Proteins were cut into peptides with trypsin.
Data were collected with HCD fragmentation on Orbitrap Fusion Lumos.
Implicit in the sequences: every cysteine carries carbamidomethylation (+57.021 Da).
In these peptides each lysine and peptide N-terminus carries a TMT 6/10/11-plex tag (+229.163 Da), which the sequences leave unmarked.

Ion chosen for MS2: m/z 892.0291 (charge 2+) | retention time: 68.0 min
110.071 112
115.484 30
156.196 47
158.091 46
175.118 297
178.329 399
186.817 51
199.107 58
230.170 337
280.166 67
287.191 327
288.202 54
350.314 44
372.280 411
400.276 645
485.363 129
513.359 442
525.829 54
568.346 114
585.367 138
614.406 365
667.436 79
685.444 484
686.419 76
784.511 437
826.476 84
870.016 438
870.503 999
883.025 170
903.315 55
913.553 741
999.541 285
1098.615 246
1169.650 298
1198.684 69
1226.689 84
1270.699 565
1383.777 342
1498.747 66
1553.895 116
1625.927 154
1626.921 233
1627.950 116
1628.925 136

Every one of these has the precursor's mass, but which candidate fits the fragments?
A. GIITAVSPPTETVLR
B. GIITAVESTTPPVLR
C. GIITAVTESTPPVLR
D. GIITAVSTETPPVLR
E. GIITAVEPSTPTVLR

The answer is E, GIITAVEPSTPTVLR. The b and y ion matches total 13 for A, 15 for B, 13 for C, 13 for D and 18 for E.

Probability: 0.99
Labelled peaks:
  158.091 y(1)-NH3
  175.118 y(1)
  199.107 int TP
  230.170 whole tag
  287.191 b(1)
  288.202 y(2)
  372.280 a(2)
  400.276 b(2)
  485.363 a(3)
  513.359 b(3)
  568.346 y(5)-NH3
  585.367 y(5)
  614.406 b(4)
  667.436 b(5)-H2O
  685.444 b(5)
  686.419 y(6)
  784.511 b(6)
  870.503 y(8)
  883.025 p-H2O²⁺
  913.553 b(7)
  999.541 y(9)
  1098.615 y(10)
  1169.650 y(11)
  1198.684 b(10)
  1270.699 y(12)
  1383.777 y(13)